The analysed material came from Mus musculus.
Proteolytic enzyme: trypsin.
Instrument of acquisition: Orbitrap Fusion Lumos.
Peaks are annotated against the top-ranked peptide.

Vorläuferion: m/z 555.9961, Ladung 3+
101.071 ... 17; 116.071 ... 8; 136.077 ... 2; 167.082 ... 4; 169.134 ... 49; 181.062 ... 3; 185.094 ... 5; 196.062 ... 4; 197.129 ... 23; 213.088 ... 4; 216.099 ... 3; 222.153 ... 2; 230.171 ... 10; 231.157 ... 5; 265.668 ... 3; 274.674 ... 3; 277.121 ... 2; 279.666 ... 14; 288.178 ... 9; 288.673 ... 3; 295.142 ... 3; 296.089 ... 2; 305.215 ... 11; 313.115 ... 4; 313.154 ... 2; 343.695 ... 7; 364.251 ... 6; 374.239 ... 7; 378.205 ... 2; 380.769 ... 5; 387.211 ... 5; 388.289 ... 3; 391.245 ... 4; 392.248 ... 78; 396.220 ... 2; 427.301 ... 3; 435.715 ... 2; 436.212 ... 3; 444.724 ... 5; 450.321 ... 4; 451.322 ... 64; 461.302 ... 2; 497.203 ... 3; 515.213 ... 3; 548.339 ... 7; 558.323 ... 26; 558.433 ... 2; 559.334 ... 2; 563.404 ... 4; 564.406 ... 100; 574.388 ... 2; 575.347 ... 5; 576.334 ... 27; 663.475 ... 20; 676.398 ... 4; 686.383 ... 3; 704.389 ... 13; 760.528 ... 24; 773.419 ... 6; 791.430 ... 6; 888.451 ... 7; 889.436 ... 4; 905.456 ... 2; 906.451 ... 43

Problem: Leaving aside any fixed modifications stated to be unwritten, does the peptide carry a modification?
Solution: Yes. Modification entry: a TMTpro tag on the N-terminus and a TMTpro tag on K10.

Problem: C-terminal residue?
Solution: The residue is lysine (K).

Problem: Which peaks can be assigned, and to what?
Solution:
  451.322 y1 +K[+304.2071]
  564.406 y2 +L
  663.475 y3 +V
  760.528 y4 +P
  380.769 y4^2
  392.248 b1 +[+304.2071]-S
  576.334 b3 +PS
  704.389 b4 +Q
  791.430 b5 +S
  906.451 b6 +D
  558.323 b3-18
  686.383 b4-18
  773.419 b5-18
  364.251 a1
  461.302 a2
  548.339 a3
  676.398 a4
  167.082 internal-PS-18
  169.134 internal-PV-28
  185.094 internal-PS
  197.129 internal-PV
  213.088 internal-DP
  216.099 internal-SQ
  295.142 internal-PSQ-18
  313.154 internal-PSQ
  515.213 internal-PSQSD
  101.071 Imm-Q
  305.215 tag ion

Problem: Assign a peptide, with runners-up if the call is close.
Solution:
1. [+304.2071]-SPSQSDPVLK[+304.2071]	0.99